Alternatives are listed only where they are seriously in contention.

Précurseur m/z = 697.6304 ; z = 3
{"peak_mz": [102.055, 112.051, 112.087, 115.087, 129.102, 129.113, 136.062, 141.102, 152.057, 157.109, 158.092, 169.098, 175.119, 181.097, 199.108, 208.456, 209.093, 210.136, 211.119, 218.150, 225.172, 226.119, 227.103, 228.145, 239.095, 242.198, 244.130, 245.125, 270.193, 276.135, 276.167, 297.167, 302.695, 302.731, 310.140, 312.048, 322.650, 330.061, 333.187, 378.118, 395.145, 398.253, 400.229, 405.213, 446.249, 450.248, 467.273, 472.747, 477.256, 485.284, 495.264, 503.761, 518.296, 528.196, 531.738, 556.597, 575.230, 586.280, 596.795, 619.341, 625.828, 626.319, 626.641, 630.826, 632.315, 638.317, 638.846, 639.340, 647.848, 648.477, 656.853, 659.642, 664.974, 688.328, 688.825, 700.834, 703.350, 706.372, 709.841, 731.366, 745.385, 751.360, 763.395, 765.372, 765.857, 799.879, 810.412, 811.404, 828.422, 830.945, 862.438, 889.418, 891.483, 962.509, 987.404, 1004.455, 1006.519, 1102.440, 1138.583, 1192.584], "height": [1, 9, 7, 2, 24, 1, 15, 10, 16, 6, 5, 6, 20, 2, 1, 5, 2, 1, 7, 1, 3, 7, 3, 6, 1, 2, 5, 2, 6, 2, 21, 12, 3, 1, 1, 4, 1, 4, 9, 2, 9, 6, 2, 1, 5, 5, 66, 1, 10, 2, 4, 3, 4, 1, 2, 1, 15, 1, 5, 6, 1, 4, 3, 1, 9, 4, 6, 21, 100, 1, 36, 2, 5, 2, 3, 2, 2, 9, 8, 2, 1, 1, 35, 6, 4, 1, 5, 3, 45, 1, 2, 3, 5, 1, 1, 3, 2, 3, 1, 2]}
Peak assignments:
- y1, 175.119
- y2, 276.167
- y3, 405.213
- y4, 518.296
- y5, 619.341
- y6, 706.372
- y7, 763.395
- y8, 891.483
- y8 2+, 446.249
- y9, 1006.519
- y9 2+, 503.761
- y11, 1192.584
- y11 2+, 596.795
- y13 2+, 709.841
- b2, 228.145
- b3, 395.145
- y1-H2O, 157.109
- y1-NH3, 158.092
- y7-H2O, 745.385
- y13-H2O 2+, 700.834
- y14-H3PO4 2+, 751.360
- y15-H3PO4 2+, 799.879
- b2-H2O, 210.136
- b2-NH3, 211.119
- b3-H3PO4, 297.167
- b3-NH3, 378.118
- b5-H3PO4, 575.230
- b9-H3PO4, 987.404
- precursor-H3PO4 3+, 664.974
- PEGED internal, 528.196
- immonium E, 102.055
- immonium R-NH3, 112.087
- immonium R, 129.113
Peptide call: ARS(ph)PT(ph)PEGEDKGSTLETR - confident, 99%
Modified residues: phosphorylation on S3 and phosphorylation on T5 | Monoisotopic mass: 2089.8719 Da | Bond coverage: 13 of 17 | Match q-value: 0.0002 | Neutral mass: 2089.869 Da | Order not fixed by the main ion series: A1-R2, P4-T5, P6-E7, G8-E9

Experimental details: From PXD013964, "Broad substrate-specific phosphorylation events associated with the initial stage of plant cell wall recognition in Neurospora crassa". Sample organism: Neurospora crassa. Experimental condition: strain: FGSC 2489; genotype: wild type; medium: Vogel's salts, pre-grown on 2% sucrose; treatment: glucomannodextrins; dose: 2 mM; time: 2 minute; extract: IMAC phosphopeptide enrichment. The proteins had been digested by trypsin. Instrument | Q Exactive.